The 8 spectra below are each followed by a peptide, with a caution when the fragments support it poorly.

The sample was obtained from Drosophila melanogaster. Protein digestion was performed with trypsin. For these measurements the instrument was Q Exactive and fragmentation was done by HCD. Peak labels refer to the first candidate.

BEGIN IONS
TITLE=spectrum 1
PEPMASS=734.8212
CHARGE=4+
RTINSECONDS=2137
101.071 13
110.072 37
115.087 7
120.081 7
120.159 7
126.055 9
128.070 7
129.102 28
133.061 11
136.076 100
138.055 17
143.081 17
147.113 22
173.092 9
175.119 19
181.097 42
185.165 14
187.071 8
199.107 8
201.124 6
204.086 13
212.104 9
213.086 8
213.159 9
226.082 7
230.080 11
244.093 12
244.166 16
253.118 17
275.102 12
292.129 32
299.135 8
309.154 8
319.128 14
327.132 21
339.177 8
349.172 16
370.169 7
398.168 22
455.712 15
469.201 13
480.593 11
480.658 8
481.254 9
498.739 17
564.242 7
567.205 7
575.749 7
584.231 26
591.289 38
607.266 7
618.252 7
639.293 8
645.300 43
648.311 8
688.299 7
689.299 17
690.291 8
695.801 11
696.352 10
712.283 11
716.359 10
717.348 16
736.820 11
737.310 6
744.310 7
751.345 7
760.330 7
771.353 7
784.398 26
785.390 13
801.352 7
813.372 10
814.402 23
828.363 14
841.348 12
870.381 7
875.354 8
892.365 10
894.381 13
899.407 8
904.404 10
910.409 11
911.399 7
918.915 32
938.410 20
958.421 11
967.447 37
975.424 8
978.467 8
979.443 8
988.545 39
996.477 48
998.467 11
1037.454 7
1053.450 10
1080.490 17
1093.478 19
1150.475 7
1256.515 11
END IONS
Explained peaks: [(101.071, "Imm-Q"), (110.072, "Imm-H"), (129.102, "y1-H2O"), (136.076, "Imm-Y"), (147.113, "y1"), (275.102, "b2-NH3"), (292.129, "b2"), (299.135, "PNS internal"), (309.154, "PPN internal"), (327.132, "PDN internal"), (349.172, "y3"), (398.168, "PDNA internal"), (498.739, "y9++"), (584.231, "PDNAAD internal"), (618.252, "b5"), (645.300, "y18+++"), (648.311, "PN[Deamidated]GQHI internal"), (689.299, "b6"), (760.330, "b7"), (784.398, "y7"), (813.372, "y15++"), (870.381, "y16++"), (875.354, "b8"), (910.409, "y17-NH3++"), (918.915, "y17++"), (967.447, "y18++"), (978.467, "y9-H2O"), (979.443, "y9-NH3"), (996.477, "y9"), (1080.490, "y20-NH3++")]
Likeliest peptide: YQPDNAADQPPNSYGQGHPN[Deamidated]GQHISDK
Match probability: 0.85
Mods: deamidation on N20
Molecular formula: C124H178N38O46
Share of listed intensity explained: 44%
From protein: Eukaryotic translation initiation factor 2A (eIF2A, Q9VNX8)
Species: Drosophila melanogaster
Order taken from the database: Y1-Q2, P3-N5, S13-H18, P19-N20, G21-I24, S25-D26

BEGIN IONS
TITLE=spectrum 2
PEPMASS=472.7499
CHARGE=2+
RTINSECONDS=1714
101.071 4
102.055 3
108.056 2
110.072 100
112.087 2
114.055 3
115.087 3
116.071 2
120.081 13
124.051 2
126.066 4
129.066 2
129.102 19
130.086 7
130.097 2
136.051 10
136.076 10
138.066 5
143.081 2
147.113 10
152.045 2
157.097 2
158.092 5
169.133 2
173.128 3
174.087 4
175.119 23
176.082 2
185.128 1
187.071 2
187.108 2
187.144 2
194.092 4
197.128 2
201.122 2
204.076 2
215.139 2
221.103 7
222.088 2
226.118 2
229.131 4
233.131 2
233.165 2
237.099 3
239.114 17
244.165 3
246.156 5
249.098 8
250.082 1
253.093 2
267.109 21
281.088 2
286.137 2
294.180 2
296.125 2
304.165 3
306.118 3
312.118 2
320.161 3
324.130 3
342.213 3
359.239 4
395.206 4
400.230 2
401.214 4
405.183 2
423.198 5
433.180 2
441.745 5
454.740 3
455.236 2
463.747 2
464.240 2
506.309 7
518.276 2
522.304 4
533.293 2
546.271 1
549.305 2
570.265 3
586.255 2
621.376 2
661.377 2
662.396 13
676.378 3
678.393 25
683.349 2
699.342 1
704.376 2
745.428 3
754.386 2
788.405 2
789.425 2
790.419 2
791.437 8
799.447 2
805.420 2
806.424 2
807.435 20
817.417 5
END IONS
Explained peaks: -
Likeliest peptide: unknown

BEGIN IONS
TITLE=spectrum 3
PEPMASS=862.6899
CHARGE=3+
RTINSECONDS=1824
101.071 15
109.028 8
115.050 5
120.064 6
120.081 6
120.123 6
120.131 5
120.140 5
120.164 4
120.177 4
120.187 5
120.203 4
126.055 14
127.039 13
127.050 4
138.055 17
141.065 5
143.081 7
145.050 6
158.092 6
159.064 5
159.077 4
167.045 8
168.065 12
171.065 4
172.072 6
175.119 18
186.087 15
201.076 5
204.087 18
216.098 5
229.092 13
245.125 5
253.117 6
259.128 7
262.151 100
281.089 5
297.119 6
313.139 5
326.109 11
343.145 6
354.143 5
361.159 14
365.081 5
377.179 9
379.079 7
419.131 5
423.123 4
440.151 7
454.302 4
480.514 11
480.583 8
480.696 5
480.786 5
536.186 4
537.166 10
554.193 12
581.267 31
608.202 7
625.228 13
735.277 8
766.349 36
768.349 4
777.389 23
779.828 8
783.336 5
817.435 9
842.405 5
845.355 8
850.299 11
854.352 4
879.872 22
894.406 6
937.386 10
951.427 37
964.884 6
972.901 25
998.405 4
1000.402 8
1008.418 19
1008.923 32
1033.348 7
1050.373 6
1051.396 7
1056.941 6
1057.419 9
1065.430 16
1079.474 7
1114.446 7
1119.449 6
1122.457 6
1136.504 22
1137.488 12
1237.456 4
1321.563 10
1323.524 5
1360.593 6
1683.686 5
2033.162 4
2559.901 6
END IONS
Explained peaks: [(101.071, "Imm-Q"), (115.050, "b2"), (120.081, "Imm-F"), (143.081, "AA internal"), (158.092, "y1-NH3"), (172.072, "b3"), (175.119, "y1"), (186.087, "NA internal"), (216.098, "SQ internal"), (229.092, "b4"), (245.125, "y2-NH3"), (262.151, "y2"), (326.109, "b5-NH3"), (377.179, "y3"), (440.151, "b6-NH3"), (554.193, "b7-NH3"), (581.267, "y5"), (625.228, "b8-NH3"), (766.349, "y7"), (879.872, "y17++"), (894.406, "y8"), (937.386, "y18++"), (951.427, "y9"), (972.901, "y19++"), (1008.418, "y20++"), (1008.923, "y20++ 13C"), (1033.348, "b12-NH3"), (1050.373, "b12"), (1056.941, "y21-NH3++"), (1065.430, "y21++"), (1079.474, "y10"), (1122.457, "y22++"), (1136.504, "y11"), (1321.563, "y13")]
Likeliest peptide: GGGGNNNAADAESQGQGQGQGQGFDSR and a sodium ion in place of a proton (+21.982 Da), position not fixed by the fragments
Match probability: 0.90

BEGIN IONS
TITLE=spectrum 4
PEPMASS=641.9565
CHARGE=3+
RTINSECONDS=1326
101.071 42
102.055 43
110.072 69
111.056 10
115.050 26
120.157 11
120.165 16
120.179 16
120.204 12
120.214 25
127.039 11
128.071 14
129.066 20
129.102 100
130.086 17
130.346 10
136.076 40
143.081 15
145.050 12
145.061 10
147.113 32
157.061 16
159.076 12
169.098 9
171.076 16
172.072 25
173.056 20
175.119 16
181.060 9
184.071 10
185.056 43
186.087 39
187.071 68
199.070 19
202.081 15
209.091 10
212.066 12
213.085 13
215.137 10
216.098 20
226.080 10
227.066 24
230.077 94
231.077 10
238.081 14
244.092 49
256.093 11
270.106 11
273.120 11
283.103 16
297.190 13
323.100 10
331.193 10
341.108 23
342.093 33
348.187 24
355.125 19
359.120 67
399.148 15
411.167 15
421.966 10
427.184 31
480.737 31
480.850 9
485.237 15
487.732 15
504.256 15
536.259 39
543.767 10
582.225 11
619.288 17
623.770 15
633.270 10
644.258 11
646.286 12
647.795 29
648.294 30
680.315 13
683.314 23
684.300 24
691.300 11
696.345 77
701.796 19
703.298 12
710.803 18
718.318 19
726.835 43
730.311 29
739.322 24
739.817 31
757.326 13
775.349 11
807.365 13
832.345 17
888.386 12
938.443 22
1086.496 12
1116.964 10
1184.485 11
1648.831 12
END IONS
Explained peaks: [(101.071, "Imm-Q"), (102.055, "Imm-E"), (110.072, "Imm-H"), (129.102, "y1-H2O"), (130.086, "y1-NH3"), (147.113, "y1"), (172.072, "GGG internal"), (186.087, "AGG internal"), (202.081, "a2"), (212.066, "b2-H2O"), (216.098, "SAG internal"), (230.077, "b2"), (273.120, "SAGG internal"), (341.108, "b3-H2O"), (342.093, "b3-NH3"), (348.187, "y3"), (359.120, "b3"), (485.237, "y4"), (619.288, "y12++"), (647.795, "y13++"), (648.294, "y13++ 13C"), (683.314, "y14++"), (696.345, "y6"), (718.318, "y15-NH3++"), (726.835, "y15++"), (807.365, "y7-NH3"), (832.345, "b17++"), (938.443, "y8")]
Likeliest peptide: N[Deamidated]NELSAGGGGQNQPNHSNK
Match probability: 0.55
Could also be: NN[Deamidated]ELSAGGGGQNQPNHSNK - 0.40
The peaks do not settle the modification site.
From protein: Protein no-on-transient A (nonA-l, Q7JPC7)
Species: Drosophila melanogaster

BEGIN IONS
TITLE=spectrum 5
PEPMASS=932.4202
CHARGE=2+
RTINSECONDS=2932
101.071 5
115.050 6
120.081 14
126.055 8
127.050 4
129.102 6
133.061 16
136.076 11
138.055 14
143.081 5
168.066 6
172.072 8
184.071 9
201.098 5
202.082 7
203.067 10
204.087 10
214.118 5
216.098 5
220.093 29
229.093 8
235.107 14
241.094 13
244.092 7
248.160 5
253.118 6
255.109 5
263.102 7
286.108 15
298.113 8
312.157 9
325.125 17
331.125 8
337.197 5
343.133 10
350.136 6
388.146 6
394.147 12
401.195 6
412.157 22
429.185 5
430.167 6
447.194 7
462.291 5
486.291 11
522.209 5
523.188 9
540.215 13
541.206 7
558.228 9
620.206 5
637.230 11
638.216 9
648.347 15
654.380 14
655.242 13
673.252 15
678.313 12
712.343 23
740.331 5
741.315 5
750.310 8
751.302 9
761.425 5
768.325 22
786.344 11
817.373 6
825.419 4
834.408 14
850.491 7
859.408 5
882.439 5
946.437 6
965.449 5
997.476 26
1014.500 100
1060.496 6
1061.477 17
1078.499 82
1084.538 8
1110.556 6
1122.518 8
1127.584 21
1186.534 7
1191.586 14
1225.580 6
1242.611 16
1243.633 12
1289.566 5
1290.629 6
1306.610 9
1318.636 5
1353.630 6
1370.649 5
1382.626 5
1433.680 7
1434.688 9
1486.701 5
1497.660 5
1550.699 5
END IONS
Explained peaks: [(101.071, "Imm-Q"), (115.050, "b2"), (120.081, "Imm-F"), (133.061, "y1"), (172.072, "b3"), (201.098, "a4"), (202.082, "y2-H2O"), (203.067, "y2-NH3"), (216.098, "SQ internal"), (220.093, "y2"), (229.093, "b4"), (235.107, "FS internal"), (244.092, "QD internal"), (263.102, "DF internal"), (312.157, "PVD internal"), (325.125, "b6-H2O"), (331.125, "SQD internal"), (343.133, "b6"), (350.136, "y3-NH3"), (388.146, "GSQD internal"), (401.195, "PM[Oxidation]R internal"), (412.157, "b7-H2O"), (430.167, "b7"), (540.215, "b8-H2O"), (541.206, "b8-NH3"), (558.228, "b8"), (655.242, "b9-H2O"), (673.252, "b9"), (678.313, "y6"), (712.343, "PM[Oxidation]RPVD internal"), (740.331, "b16-H2O++"), (768.325, "b10-H2O"), (786.344, "b10"), (817.373, "y7-NH3"), (834.408, "y7"), (1014.500, "y9-CH4SO"), (1060.496, "y9-H2O"), (1061.477, "y9-NH3"), (1078.499, "y9"), (1127.584, "y10-CH4SO"), (1186.534, "b13"), (1191.586, "y10"), (1242.611, "y11-CH4SO"), (1289.566, "y11-NH3"), (1306.610, "y11"), (1382.626, "b15"), (1433.680, "b16-CH4SO"), (1434.688, "y12"), (1497.660, "b16")]
Likeliest peptide: GGGGGGSQDLPM[Oxidation]RPVDFSN
Match probability: 0.55
Could also be: GGGGGGSQDLP[Oxidation]MRPVDFSN - 0.45
The peaks do not settle the modification site.
From protein: ATP-dependent RNA helicase p62 (Rm62, P19109)
Species: Drosophila melanogaster

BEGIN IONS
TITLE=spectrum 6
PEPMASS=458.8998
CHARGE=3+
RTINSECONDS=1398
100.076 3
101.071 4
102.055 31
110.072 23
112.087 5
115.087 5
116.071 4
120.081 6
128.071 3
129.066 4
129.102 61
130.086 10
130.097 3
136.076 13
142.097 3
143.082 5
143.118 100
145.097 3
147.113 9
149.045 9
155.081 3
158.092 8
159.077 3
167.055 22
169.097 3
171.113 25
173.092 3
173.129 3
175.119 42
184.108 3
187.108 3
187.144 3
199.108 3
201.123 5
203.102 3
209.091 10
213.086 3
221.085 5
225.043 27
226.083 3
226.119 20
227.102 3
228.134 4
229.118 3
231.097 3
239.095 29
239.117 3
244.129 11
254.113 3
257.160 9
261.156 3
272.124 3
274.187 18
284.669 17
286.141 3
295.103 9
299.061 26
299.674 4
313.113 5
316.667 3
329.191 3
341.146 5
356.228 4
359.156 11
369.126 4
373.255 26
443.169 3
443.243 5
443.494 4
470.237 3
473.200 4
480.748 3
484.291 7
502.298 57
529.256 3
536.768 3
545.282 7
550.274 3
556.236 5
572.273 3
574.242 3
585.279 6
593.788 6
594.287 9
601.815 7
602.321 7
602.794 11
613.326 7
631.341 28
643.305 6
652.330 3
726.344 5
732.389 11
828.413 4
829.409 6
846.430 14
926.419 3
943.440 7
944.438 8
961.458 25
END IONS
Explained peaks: -
Likeliest peptide: unassigned

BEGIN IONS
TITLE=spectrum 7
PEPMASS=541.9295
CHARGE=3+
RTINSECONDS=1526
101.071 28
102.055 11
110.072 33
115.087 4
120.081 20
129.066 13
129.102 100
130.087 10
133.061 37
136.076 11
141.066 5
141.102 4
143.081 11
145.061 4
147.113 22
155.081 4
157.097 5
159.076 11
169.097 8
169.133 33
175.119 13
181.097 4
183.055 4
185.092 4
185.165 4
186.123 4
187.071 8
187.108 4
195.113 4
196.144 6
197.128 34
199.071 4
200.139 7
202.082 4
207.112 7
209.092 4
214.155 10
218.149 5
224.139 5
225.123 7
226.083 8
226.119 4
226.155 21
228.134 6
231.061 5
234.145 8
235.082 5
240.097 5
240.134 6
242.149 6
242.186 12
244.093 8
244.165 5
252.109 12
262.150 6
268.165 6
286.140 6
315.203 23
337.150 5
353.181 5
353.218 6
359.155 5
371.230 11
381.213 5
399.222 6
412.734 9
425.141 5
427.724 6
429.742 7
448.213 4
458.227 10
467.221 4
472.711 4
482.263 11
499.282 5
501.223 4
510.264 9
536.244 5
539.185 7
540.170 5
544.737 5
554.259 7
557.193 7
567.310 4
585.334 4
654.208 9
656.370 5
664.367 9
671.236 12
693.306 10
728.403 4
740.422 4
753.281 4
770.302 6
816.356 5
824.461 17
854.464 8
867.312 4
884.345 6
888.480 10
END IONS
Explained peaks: [(101.071, "Imm-Q"), (102.055, "Imm-E"), (110.072, "Imm-H"), (133.061, "y1"), (231.061, "y2-NH3"), (234.145, "b4-NH3++"), (242.186, "b2"), (353.218, "b3-H2O"), (371.230, "b3"), (536.244, "precursor-NH3+++"), (539.185, "y5-H2O"), (540.170, "y5-NH3"), (557.193, "y5"), (654.208, "y6-NH3"), (671.236, "y6"), (740.422, "b6"), (753.281, "y7-NH3"), (770.302, "y7"), (854.464, "b7"), (867.312, "y8-NH3"), (884.345, "y8")]
Likeliest peptide: LKELQQNVNHN[Deamidated]GDN
Match probability: 0.95
Mods: deamidation on N11
Molecular formula: C66H106N22O26
Share of listed intensity explained: 24%
Order taken from the database: L1-K2, L4-Q6, H10-D13

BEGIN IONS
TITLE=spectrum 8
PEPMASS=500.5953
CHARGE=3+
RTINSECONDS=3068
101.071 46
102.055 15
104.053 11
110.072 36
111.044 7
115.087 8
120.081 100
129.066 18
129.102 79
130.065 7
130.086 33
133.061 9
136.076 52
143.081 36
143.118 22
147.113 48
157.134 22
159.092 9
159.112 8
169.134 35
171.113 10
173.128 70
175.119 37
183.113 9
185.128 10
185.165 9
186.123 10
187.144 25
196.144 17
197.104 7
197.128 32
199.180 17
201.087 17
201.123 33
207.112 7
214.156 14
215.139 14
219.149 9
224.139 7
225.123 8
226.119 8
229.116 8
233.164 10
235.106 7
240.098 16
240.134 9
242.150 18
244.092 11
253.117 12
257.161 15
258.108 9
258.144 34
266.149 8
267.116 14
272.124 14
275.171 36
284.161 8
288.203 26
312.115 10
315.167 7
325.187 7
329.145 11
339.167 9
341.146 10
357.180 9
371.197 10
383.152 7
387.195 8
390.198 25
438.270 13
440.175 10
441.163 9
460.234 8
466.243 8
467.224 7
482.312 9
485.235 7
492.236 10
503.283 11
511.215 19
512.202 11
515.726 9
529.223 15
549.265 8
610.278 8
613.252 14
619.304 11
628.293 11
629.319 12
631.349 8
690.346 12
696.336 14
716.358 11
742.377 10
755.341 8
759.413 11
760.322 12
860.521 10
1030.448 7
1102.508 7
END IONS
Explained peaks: [(101.071, "a1"), (102.055, "Imm-E"), (129.102, "y1-H2O"), (130.086, "y1-NH3"), (147.113, "y1"), (240.098, "b2-H2O"), (257.161, "y2-H2O"), (258.108, "b2"), (258.144, "y2-NH3"), (272.124, "AEA internal"), (275.171, "y2"), (329.145, "b3"), (357.180, "QLN[Deamidated] internal"), (390.198, "y3"), (440.175, "b4-H2O"), (441.163, "b4-NH3"), (485.235, "QQLN[Deamidated] internal"), (503.283, "y4"), (511.215, "b5-H2O"), (512.202, "b5-NH3"), (529.223, "b5"), (610.278, "b6-H2O"), (628.293, "b6"), (742.377, "y6-NH3")]
Likeliest peptide: QEAEAVLQQLN[Deamidated]QK
Match probability: 0.99
Mods: deamidation on N11
Molecular formula: C63H106N18O24
Share of listed intensity explained: 30%
From protein: Elongation factor 1-gamma (eEF1gamma, Q9NJH0)
Species: Drosophila melanogaster
Order taken from the database: Q1-E2, E4-A5, L7-Q9